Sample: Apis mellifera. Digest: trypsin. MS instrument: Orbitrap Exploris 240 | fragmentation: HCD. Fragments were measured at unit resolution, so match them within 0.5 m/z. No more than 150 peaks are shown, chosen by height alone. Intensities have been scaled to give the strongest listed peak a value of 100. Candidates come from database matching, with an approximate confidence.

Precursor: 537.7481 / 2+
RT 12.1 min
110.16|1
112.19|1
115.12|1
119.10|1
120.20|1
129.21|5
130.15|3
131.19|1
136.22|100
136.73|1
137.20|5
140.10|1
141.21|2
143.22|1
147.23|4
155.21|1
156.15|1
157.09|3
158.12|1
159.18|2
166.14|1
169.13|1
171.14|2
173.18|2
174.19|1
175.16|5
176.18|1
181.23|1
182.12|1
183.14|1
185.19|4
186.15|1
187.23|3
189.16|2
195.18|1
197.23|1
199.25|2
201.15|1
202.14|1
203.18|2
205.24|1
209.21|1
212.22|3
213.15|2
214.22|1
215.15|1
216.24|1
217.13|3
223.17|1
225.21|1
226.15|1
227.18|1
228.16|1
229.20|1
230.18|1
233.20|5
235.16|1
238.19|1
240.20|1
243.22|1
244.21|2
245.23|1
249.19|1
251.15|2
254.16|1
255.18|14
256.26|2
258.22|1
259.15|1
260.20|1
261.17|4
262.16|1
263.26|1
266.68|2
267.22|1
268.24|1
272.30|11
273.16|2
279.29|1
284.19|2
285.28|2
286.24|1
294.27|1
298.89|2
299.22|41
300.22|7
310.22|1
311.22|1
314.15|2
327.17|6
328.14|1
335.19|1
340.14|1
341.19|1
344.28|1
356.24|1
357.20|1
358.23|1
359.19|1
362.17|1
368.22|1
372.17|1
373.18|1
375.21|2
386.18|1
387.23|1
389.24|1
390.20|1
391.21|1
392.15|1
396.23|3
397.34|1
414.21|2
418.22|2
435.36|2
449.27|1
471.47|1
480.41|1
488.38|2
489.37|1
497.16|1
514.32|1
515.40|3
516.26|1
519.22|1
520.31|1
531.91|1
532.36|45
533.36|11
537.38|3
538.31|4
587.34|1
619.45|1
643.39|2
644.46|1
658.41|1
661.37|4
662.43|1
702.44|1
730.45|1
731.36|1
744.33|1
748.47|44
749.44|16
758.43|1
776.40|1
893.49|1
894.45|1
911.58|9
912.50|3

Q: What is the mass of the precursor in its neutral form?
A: The value is 1073.482 Da, the product of (m/z − 1.00728) and 2.

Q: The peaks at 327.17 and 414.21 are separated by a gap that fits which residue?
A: It works out to 87.04, which fits serine (S) (residue mass 87.03).

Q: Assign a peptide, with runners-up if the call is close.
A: YYSEPYPR (confidence 99%)

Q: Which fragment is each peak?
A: 532.36 (y(4)); 748.47 (y(6)); 299.22 (a(2)); 749.44 (y(6) isotope); 255.18 (y(2)-NH3); 533.36 (y(4) isotope); 272.30 (y(2)); 911.58 (y(7)); 327.17 (b(2)); 175.16 (y(1)); 661.37 (y(5)); 912.50 (y(7) isotope); 157.09 (y(1)-H2O); 396.23 (b(3)-H2O); 414.21 (b(3)); 435.36 (y(3)); 662.43 (y(5) isotope)

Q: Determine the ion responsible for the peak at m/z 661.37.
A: The ion at m/z 661.37 is y(5), corresponding to the last 5 residues (EPYPR), charge 1+.

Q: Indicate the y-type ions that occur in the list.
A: y1, y2, y3, y4, y5, y6 and y7.